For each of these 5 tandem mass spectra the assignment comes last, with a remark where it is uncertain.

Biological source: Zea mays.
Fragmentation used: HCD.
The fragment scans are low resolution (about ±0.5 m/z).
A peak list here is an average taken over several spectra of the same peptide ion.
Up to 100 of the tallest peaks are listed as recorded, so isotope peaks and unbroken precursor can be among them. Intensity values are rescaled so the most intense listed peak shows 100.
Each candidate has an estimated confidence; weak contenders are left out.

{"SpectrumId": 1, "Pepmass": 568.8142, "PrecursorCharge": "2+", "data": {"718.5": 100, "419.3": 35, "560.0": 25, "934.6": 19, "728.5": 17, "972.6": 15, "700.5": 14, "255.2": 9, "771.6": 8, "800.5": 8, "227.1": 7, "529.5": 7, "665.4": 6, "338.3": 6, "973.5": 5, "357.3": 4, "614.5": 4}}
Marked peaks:
ion	m/z
y2 +YR	338.3
y6	718.5
b3 +FDR	419.3
b6 +PLV	728.5
y8-NH3	972.6
a7	771.6
a8	934.6
a6 or y6-H2O	700.5
precursor-H2O²⁺	560.0
y8-NH3 M+1	973.5
First choice: FDRPLVAYR, probability 90%
Explained intensity: 85%
Residues the ladder does not order: F1-R3, P4-V6, Y8-R9

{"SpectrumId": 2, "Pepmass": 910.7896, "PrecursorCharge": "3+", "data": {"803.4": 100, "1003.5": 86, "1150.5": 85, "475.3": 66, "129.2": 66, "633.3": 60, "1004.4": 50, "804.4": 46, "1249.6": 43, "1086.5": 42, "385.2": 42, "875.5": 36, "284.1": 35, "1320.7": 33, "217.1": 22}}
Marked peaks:
ion	m/z
y4	475.3
y6 +SA	633.3
y8 +LG	803.4
y10 +EA	1003.5
y11 +M(ox)	1150.5
y12 +V	1249.6
y13 +A	1320.7
a4	385.2
y8 M+1	804.4
y10 M+1	1004.4
First choice: GIELIASEN(deam)FTSFAVM(ox)EALGSALTNK, probability 90%
Explained intensity: 75%
Residues the ladder does not order: G1-F13, E17-A18, L19-G20, S21-A22, L23-K26

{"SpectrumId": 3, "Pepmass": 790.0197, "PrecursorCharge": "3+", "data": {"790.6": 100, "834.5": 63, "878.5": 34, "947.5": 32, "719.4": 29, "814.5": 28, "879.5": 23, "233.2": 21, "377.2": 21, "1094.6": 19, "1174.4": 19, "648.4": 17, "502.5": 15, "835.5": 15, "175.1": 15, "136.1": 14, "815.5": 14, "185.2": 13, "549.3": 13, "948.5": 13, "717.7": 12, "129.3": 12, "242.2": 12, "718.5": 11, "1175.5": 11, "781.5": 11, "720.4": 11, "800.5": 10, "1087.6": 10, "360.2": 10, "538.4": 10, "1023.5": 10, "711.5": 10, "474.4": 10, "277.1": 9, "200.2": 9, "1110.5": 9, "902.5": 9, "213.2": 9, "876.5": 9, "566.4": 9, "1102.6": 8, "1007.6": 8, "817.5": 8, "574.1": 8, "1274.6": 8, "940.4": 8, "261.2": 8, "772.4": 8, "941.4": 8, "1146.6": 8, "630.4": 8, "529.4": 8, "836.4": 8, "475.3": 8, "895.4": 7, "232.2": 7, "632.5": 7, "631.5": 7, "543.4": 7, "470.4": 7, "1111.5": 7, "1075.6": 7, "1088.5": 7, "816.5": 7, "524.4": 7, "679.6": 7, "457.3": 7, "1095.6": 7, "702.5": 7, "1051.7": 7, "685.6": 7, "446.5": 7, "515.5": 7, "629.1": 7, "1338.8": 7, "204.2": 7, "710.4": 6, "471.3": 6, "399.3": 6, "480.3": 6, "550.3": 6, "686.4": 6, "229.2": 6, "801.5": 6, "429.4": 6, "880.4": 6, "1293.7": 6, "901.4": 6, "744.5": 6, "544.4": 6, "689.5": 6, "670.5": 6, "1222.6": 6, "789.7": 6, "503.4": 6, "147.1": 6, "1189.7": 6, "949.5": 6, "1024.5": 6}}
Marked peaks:
ion	m/z
y1 +R	175.1
y3 +MA	377.2
y5 +GD	549.3
y6 +V	648.4
y7 +A	719.4
y8 +N(deam)	834.5
y10 +FI	1094.6
y11 +Q	1222.6
y12 +A	1293.7
b3 +FNH	399.3
b3²⁺	200.2
b11	1075.6
b11²⁺	538.4
b12 +A	1146.6
b13 +Q	1274.6
y2-NH3	229.2
y6-H2O	630.4
a8	772.4
y3-NH3 or y7²⁺	360.2
b9²⁺ or y9²⁺	474.4
y14²⁺ or b14²⁺	711.5
y9 or b9	947.5
y7 M+1	720.4
y8 M+1	835.5
y10 M+1	1095.6
First choice: FNHASADGM(ox)GAAQFIN(deam)AVGDMAR, probability 99%
Explained intensity: 31%
Residues the ladder does not order: F1-H3, A4-A11, F14-I15, G19-D20, M21-A22

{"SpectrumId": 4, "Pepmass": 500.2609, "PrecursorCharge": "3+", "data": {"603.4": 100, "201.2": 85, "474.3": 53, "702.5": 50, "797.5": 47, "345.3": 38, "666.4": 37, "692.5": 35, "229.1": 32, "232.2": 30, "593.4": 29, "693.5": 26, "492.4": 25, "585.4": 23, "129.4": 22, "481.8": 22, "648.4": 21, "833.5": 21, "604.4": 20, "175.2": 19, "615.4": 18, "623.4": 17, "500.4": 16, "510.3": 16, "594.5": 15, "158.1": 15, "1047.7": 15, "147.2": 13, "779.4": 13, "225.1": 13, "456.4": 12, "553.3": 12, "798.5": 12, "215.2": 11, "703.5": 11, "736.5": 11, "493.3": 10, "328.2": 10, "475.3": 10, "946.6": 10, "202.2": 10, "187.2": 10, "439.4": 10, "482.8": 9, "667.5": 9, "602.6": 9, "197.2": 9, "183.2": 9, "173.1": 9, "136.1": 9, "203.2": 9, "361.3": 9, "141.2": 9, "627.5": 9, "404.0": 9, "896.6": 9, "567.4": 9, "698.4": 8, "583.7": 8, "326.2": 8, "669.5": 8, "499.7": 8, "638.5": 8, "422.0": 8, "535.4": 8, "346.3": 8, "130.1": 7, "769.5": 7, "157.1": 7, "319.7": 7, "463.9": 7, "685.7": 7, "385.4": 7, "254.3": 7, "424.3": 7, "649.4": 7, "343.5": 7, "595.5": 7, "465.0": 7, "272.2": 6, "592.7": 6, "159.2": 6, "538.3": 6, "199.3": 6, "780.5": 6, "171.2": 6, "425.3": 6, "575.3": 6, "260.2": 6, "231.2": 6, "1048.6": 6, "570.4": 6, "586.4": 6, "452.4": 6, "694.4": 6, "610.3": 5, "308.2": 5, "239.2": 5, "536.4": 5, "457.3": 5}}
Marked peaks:
ion	m/z
y1 +R	175.2
y2 +G	232.2
y3 +L	345.3
y4 +E	474.3
y5 +E	603.4
y6 +V	702.5
y7 +M	833.5
y8 +L	946.6
y9 +T	1047.7
b5	452.4
b6 +T	553.3
b7 +L	666.4
b8 +M	797.5
b9 +V	896.6
y1-H2O	157.1
y2-NH3	215.2
y3-NH3	328.2
y4-H2O	456.4
y5-H2O	585.4
b6-H2O	535.4
b7-H2O	648.4
b8-H2O	779.4
y4 M+1	475.3
y5 M+1	604.4
b7-H2O M+1	649.4
b7 M+1	667.5
y6 M+1	703.5
b8-H2O M+1	780.5
b8 M+1	798.5
y9 M+1	1048.6
First choice: GAVSHTLMVEELGR, probability 99%
Explained intensity: 44%
Residues the ladder does not order: G1-H5

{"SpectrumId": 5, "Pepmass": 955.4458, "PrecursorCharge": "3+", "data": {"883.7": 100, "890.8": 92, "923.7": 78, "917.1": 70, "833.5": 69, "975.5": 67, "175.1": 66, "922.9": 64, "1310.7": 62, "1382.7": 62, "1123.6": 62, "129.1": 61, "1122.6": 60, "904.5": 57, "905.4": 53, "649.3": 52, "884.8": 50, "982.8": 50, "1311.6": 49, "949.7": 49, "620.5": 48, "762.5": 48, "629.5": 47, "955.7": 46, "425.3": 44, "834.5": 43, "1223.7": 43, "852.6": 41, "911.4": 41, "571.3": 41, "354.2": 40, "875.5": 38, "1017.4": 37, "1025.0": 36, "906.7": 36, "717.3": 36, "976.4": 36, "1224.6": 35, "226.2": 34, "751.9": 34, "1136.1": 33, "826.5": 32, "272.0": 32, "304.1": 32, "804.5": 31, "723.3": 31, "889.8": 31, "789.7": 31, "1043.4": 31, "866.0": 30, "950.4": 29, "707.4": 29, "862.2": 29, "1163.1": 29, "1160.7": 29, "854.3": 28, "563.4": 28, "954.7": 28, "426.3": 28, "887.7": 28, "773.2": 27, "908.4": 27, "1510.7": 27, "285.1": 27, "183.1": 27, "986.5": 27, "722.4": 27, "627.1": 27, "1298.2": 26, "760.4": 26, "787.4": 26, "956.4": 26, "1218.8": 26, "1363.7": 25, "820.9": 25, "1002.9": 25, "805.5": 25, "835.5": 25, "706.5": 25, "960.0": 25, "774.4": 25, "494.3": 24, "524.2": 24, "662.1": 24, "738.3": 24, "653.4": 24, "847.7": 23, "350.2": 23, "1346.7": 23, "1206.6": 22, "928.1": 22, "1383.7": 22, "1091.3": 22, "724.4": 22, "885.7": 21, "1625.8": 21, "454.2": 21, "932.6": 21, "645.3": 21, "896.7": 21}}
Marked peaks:
ion	m/z
y1 +R	175.1
y2 +E	304.1
y5 +SEE	649.3
y6 +L	762.5
y7 +A	833.5
y8 +A	904.5
y9 +A	975.5
y10 +F	1122.6
y11 +T	1223.7
y17²⁺	917.1
b5	620.5
b10	1160.7
b14²⁺	738.3
y13-H3PO4	1363.7
y13-H2O²⁺	722.4
b4-H3PO4	425.3
b13-H3PO4²⁺	653.4
b17-H3PO4²⁺	896.7
precursor-H3PO4³⁺	922.9
precursor-H2O³⁺	949.7
y7 M+1	834.5
y9 M+1	976.4
y11 M+1	1224.6
First choice: KRS(ph)APTTPIKDGAAS(ph)TFAAALSEEER, probability 45%; KRSAPTT(ph)PIKDGAAS(ph)TFAAALSEEER, probability 20%; KRS(ph)APTT(ph)PIKDGAASTFAAALSEEER, probability 10%; KRSAPT(ph)TPIKDGAAS(ph)TFAAALSEEER, probability 5%
Positional isomers that this scan does not fully resolve.